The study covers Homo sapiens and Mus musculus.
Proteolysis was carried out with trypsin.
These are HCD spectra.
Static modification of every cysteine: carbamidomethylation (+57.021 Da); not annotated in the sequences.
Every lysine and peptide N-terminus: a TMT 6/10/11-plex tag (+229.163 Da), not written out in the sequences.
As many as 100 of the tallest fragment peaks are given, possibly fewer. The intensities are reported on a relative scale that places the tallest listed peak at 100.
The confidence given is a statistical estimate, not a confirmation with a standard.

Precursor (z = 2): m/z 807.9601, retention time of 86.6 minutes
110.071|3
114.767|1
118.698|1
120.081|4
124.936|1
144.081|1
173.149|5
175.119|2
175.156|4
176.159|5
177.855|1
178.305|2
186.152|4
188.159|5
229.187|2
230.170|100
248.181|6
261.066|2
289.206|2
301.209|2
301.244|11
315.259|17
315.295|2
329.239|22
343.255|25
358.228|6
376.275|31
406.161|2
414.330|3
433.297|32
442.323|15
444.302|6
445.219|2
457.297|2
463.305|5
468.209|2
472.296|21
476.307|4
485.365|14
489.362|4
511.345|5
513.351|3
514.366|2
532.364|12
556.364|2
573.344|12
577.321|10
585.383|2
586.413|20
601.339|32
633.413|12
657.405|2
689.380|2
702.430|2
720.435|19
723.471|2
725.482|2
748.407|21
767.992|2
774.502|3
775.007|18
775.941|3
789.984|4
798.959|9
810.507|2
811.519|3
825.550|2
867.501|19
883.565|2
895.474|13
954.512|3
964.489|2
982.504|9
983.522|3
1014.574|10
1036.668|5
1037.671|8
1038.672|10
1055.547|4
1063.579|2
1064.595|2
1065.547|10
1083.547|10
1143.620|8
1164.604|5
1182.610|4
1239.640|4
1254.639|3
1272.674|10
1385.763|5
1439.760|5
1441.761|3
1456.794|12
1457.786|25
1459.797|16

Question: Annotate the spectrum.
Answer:
y1	376.275
y2	433.297
y3	532.364
y4	633.413
y5	720.435
y6	867.501
y7	1014.574
y8	1143.620
y9	1272.674
b1	343.255
b2	472.296
b3	601.339
b4	748.407
b5	895.474
b6	982.504
b7	1083.547
b8	1182.610
b9	1239.640
y5-H2O	702.430
y9-H2O	1254.639
b6-H2O	964.489
b7-H2O	1065.547
b8-H2O	1164.604
a1	315.259
a2	444.302
a3	573.344
a6	954.512
precursor-H2O++	798.959
internal EEF	406.161
immonium F	120.081
tag ion	230.170

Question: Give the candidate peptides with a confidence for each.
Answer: LEEFFSTVGK - 99%